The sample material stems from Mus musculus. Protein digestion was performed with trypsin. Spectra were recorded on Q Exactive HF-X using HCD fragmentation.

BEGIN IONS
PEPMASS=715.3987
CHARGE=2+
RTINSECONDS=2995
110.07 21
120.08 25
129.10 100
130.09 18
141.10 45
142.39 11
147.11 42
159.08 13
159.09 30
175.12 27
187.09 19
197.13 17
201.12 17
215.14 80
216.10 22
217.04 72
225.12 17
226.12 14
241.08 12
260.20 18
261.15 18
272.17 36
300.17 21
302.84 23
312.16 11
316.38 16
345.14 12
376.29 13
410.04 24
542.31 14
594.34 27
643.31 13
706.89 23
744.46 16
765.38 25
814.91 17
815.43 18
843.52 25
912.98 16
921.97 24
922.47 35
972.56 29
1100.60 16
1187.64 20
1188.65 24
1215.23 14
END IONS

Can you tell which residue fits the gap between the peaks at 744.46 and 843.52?
The match is valine (V): gap 99.06, residue mass 99.07.

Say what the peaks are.
129.10 = y1-H2O, 130.09 = y1-NH3, 147.11 = y1, 215.14 = a2, 225.12 = b2-H2O, 260.20 = y2, 312.16 = b3-H2O, 542.31 = y9-NH3^2, 594.34 = y10^2, 706.89 = p-NH3^2, 744.46 = y6, 843.52 = y7, 972.56 = y8, 1187.64 = y10, 1188.65 = y10+i

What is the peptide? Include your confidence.
ELSQEVENLKLK
Certainty: 0.99

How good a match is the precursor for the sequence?
+0.3 ppm, based on a calculated m/z of 715.3985.